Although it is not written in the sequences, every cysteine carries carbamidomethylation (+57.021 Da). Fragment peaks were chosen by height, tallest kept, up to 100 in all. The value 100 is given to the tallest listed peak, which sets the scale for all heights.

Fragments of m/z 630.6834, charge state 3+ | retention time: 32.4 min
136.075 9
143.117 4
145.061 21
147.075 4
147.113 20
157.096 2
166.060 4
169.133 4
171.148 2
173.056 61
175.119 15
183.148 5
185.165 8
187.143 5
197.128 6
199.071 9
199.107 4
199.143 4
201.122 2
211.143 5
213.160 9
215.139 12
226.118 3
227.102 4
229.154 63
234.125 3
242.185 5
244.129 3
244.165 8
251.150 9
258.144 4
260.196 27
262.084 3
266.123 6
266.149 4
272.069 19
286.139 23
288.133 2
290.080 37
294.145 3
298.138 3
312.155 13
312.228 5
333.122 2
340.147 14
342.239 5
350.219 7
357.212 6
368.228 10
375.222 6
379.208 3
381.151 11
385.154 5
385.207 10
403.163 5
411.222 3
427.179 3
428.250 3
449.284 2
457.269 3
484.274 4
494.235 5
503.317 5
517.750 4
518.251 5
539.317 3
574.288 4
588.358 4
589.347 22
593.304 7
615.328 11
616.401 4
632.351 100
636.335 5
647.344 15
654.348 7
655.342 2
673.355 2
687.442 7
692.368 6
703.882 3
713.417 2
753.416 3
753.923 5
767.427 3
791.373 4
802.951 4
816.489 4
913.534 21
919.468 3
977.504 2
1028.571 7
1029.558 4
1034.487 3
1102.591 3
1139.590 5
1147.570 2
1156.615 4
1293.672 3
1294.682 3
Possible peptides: {"[+43.0058]-EIVVIHQDPEALKDIK": 0.99}
Elemental formula: C84H140N22O27
Monoisotopic mass: 1889.0258 Da
Error: +1.3 ppm
Intensity explained: 40%
Bond coverage: 15 of 15
Observed mass: 1889.028 Da
Order not fixed by the main ion series: none
Identified fragments: a1 (145.061) | y1 (147.113) | b1 (173.056) | y2-H2O (242.185) | a2 (258.144) | y2 (260.196) | b2 (286.139) | internal PEA (298.138) | internal IVV (312.228) | internal VIH (350.219) | a3 (357.212) | y3 (375.222) | internal IHQ (379.208) | internal HQD (381.151) | b3 (385.207) | internal PEAL (411.222) | internal ALKD (428.250) | internal VVIH (449.284) | y8++ (457.269) | b4 (484.274) | internal IHQD (494.235) | y4 (503.317) | internal PEALK (539.317) | b10-H2O++ (593.304) | y5 (616.401) | y11++ (647.344) | internal PEALKD (654.348) | y6 (687.442) | y12++ (703.882) | y13++ (753.416) | y13++ isotope (753.923) | y14++ (802.951) | y7 (816.489) | y8 (913.534) | b8 (977.504) | y9 (1028.571) | y10-NH3 (1139.590) | y10 (1156.615) | y11 (1293.672) | y11 isotope (1294.682)

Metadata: In terms of species, the sample is from Homo sapiens. Conditions of this sample: material: lung tissue; clinical group: lung squamous cell carcinoma tumor; method: label-free LC-MS/MS, Q Exactive, basic reversed-phase fractionation; fraction: bRPLC fraction 11. Proteins were subjected to digestion with trypsin. Fragmentation technique: HCD.